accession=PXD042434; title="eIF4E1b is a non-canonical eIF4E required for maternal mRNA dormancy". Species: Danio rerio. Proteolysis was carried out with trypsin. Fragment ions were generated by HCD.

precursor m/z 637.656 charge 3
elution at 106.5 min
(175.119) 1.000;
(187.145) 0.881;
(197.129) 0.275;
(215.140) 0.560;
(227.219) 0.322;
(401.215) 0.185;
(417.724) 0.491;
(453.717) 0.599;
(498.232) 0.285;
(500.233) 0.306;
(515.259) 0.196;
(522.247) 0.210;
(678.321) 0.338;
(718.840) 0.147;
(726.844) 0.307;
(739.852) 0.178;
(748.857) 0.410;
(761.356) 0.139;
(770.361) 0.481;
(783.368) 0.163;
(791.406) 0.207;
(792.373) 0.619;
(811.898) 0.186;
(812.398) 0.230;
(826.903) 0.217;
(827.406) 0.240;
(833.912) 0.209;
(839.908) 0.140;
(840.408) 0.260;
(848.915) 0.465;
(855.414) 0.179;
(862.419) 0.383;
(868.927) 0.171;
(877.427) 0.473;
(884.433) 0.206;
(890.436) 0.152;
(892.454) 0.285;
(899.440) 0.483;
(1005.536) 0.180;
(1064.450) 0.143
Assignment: ITISPLQDLTLYNPER with a calcium ion in place of two protons (+37.947 Da) (unlocalised)
How sure: probable, 90%
Measured neutral mass: 1909.946 Da
Assignments: y1 175.119; a2 187.145; b2-H2O 197.129; b2 215.140; y3 401.215; y4-NH3 498.232; y4 515.259; y5 678.321; y12-H2O(2+) 739.852; y12(2+) 748.857; y13-H2O(2+) 783.368; y6 791.406; y13(2+) 792.373; y14-H2O(2+) 839.908; y14-NH3(2+) 840.408; y14(2+) 848.915; y15-H2O(2+) 890.436; y7 892.454; y15(2+) 899.440; y8 1005.536